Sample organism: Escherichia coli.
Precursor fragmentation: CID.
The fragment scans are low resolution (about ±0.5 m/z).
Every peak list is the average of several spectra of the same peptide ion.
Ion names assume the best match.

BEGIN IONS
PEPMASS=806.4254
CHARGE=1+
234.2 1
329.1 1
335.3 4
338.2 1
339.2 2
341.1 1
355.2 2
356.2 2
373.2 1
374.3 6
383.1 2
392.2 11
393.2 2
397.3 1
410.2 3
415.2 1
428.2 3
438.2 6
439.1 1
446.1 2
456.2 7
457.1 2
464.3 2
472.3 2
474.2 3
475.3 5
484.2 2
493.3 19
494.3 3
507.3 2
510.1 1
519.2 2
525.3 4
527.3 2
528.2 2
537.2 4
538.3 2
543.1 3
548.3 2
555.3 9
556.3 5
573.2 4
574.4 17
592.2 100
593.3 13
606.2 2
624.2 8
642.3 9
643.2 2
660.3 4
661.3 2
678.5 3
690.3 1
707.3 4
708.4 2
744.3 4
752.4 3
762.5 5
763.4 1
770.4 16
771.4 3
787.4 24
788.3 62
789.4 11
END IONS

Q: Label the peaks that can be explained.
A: y4 = 392.2, y5 +T = 493.3, y6 +V = 592.2, y6-H2O = 574.4, b6-H2O = 555.3, b7-H2O = 642.3, p-H2O = 788.3, y4 iso1 = 393.2, y5 iso1 = 494.3, y6 iso1 = 593.3, b7-H2O iso1 = 643.2

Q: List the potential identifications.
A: VDVTGTSK, firm

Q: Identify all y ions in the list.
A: y4, y5 and y6.

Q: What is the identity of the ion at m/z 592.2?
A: mz=592.2; ion=y6; description=the last 6 residues (VTGTSK), charge 1+

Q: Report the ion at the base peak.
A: Peak at m/z 592.2, assigned y6: the last 6 residues (VTGTSK), charge 1+.

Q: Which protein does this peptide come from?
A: Large ribosomal subunit protein uL3 (rplC, P60438), residues 107 to 114.